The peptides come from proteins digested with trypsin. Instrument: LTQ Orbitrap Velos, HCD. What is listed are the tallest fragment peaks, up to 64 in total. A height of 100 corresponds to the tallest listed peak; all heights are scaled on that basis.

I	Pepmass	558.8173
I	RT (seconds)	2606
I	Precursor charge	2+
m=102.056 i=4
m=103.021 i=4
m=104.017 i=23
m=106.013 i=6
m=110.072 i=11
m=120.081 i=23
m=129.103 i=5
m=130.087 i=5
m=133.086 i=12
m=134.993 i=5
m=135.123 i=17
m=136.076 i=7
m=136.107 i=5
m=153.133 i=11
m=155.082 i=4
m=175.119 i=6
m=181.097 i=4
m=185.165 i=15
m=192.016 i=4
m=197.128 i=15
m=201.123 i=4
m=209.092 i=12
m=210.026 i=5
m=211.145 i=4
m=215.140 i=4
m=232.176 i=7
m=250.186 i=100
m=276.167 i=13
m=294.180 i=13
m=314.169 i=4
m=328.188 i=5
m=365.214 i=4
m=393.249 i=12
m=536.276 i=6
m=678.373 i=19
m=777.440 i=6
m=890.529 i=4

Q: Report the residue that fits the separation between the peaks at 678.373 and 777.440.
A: The residue matching the gap of 99.067 is valine (V), residue mass 99.068.

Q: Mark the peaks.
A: 102.056 is a1+, 135.123 is y1-H2O+, 136.107 is y1-NH3+, 153.133 is y1+, 209.092 is b2-H2O+, 211.145 is int PL, 232.176 is y2-H2O+, 250.186 is y2+, 314.169 is int VDV, 328.188 is int LVD, 365.214 is y3+, 536.276 is b5-H2O+, 678.373 is y6+, 777.440 is y7+, 890.529 is y8+

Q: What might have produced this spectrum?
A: EPLVDVVDPK(+6)
Estimated confidence: very high

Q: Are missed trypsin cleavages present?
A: Zero missed sites.